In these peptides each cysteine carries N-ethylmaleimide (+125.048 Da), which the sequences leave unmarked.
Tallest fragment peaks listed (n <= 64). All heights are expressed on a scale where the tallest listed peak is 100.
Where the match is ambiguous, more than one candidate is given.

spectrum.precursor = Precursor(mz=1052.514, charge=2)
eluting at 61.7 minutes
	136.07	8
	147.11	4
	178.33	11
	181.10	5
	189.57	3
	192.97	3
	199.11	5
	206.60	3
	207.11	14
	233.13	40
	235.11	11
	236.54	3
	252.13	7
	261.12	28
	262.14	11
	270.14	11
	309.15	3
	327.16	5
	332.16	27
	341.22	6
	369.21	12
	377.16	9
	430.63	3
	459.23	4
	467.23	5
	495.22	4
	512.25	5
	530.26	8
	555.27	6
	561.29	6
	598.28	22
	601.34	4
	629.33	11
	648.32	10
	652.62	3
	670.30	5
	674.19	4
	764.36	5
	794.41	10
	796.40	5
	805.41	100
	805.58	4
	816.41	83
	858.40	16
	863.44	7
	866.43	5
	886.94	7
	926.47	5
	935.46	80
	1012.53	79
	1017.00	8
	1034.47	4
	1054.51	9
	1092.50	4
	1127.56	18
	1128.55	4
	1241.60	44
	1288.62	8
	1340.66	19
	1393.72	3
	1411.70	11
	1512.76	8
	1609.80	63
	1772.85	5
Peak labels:
y1 +K 147.11
y2 +D 262.14
y3 +D 377.16
y5 +AI 561.29
y6 +S 648.32
y8 +PA 816.41
y10 +PV 1012.53
y11 +D 1127.56
y12 +N 1241.60
y13 +V 1340.66
y14 +A 1411.70
y15 +T 1512.76
y16 +P 1609.80
y16(2+) 805.41
y17 +Y 1772.85
y17(2+) 886.94
y18(2+) +P 935.46
y19(2+) +Y 1017.00
b2 +AY 235.11
b3 +P 332.16
b4 +Y 495.22
b7 +PTA 764.36
b8 +V 863.44
b10 +ND 1092.50
b12 +PV 1288.62
y11-H2O(2+) 555.27
y16-H2O(2+) 796.40
y18-H2O(2+) 926.47
a2 207.11
a4 467.23
int(PT-H2O) 181.10
int(PT) 199.11
int(YP-CO) 233.13
int(PTA-H2O) 252.13
int(YP) 261.12
int(PTA) 270.14
int(PASA) 327.16
int(PTAV) 369.21
int(PYPTA) 530.26
int(PTAVND) 598.28
int(PYPTAV) 629.33
immonium Y 136.07
Leading candidate: AYPYPTAVNDPVPASAIDDK
P(correct): 99%
Competing matches: none found
Formula: C95H142N22O32; Intensity explained: 88%; Backbone bonds with an ion: 16 of 19

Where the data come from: The study's record names Yarrowia lipolytica and Rhodotorula toruloides. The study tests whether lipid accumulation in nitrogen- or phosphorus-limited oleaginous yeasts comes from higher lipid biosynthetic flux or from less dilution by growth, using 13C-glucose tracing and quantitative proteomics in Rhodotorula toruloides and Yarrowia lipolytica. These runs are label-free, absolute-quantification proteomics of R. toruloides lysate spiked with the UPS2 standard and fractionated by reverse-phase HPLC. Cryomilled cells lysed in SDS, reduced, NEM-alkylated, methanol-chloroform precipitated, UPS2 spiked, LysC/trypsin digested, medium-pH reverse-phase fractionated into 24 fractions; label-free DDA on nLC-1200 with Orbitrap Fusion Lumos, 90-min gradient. The sample: strain: IFO0880; material: cells; method: label-free data-dependent acquisition, Orbitrap Fusion Lumos. The peptides result from digestion with trypsin. Method used for fragmentation: HCD.